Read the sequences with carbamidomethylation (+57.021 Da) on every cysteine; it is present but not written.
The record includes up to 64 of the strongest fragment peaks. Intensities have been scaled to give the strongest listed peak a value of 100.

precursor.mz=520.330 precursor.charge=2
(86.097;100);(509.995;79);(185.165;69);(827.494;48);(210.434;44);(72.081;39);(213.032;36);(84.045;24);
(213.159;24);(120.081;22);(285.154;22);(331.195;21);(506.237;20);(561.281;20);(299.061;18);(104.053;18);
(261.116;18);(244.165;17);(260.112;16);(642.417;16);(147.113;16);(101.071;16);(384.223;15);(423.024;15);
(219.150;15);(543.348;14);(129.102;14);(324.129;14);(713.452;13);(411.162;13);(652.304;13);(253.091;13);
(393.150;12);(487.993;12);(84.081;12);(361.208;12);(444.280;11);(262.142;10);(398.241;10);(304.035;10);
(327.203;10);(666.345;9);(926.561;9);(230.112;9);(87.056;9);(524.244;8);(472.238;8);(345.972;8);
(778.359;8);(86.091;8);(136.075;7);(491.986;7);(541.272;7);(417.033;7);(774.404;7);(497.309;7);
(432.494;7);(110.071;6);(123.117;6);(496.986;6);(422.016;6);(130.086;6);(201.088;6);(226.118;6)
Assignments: 86.10 is immonium L/I, 185.17 is a2, 827.49 is y8, 72.08 is immonium V, 213.16 is b2, 285.15 is internal VNA, 331.20 is y3, 244.17 is y2, 642.42 is y6, 147.11 is y1, 384.22 is internal VNAV, 543.35 is y5, 129.10 is y1-H2O, 713.45 is y7, 84.08 is immonium K-NH3, 444.28 is y4, 398.24 is b4, 327.20 is b3, 926.56 is y9, 87.06 is immonium N, 497.31 is b5, 130.09 is y1-NH3
Likeliest peptide: IVNAVVISPK
Confidence: 0.99
Modifications: none
Chemical formula: C48H86N12O13
Bonds covered: 9 of 9
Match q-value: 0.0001
Source protein: Splicing factor U2AF family SnRNP auxilary factor large subunit, RRM domain-containing protein (TGME49_319850, A0A125YLN8)
Location: 428-437
Taxon: Toxoplasma gondii

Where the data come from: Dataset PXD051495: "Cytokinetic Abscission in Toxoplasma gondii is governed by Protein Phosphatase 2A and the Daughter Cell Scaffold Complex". Source species: Toxoplasma gondii. Enzyme: trypsin. Mass spectrometer: Q Exactive HF.